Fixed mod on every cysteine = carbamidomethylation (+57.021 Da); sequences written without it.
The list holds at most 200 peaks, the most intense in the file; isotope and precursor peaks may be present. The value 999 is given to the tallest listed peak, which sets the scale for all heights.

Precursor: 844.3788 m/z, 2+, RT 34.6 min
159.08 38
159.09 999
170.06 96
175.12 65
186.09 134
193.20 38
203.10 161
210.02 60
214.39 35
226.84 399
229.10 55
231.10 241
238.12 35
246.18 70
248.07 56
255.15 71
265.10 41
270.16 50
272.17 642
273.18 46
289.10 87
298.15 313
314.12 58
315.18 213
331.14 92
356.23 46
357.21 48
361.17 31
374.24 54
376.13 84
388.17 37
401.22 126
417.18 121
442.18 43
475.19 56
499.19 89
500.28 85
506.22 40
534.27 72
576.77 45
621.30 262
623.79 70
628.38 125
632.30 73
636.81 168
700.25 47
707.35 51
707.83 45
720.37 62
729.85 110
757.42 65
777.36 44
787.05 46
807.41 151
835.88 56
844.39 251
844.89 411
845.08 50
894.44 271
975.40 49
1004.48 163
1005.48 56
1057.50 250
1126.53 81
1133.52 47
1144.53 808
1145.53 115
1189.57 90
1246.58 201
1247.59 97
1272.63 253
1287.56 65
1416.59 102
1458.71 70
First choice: CIGQ(-nh3)GGQCSEKVEPR (prob. 75%); something else (prob. 25%)
Precursor neutral mass: 1686.743 Da
Peak identities: y1 175.12; y2-NH3 255.15; y2 272.17; y2 iso1 273.18; b3 331.14; internal EKV 357.21; internal QCS 376.13; y3 401.22; b4 442.18; b5 499.19; y4 500.28; y11 2+ 623.79; y5 628.38; y13 2+ 707.83; y6 757.42; parent-NH3 2+ 835.88; y8 1004.48; y10 1189.57; y11 1246.58; y11 iso1 1247.59; b12 1287.56; b13 1416.59

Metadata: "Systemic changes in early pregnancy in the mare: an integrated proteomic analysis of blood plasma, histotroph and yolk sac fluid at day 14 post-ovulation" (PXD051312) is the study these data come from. The sample was sourced from Equus caballus. Sample details: health: non-pregnant; time: day 14 post-ovulation. Proteolysis: trypsin. Fragmentation by HCD.